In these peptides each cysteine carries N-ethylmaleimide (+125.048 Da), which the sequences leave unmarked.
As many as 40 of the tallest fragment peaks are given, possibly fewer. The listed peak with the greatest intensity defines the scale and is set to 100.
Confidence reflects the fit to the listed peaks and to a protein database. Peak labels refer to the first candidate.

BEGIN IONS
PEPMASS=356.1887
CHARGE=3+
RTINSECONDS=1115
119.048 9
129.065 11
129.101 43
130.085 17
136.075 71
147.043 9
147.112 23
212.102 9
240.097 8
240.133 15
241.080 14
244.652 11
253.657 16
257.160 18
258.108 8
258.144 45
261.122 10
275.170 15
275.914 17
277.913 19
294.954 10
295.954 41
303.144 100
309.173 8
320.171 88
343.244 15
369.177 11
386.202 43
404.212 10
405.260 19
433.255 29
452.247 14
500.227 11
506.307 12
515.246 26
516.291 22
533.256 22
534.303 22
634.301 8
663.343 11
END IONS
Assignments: 147.112 y1; 275.170 y2; 404.212 y3; 533.256 y4; 634.301 y5; 452.247 y7^2; 320.171 b2; 433.255 b3; 534.303 b4; 663.343 b5; 129.101 y1-18; 130.085 y1-17; 257.160 y2-18; 258.144 y2-17; 386.202 y3-18; 515.246 y4-18; 303.144 b2-17; 516.291 b4-18; 405.260 a3; 506.307 a4; 240.097 internal-EQ-18; 258.108 internal-EQ; 136.075 imm(Y)
Shortlist: {"YRLTEEQK": "almost certain, 99%"}
Mods: none
Explained intensity: 74%

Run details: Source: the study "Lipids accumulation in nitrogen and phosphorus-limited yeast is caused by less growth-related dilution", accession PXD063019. Organisms in this study: Yarrowia lipolytica and Rhodotorula toruloides. Experimental condition: strain: IFO0880; material: cells; method: label-free data-dependent acquisition, Orbitrap Fusion Lumos. Digest: trypsin. Precursors were fragmented using HCD.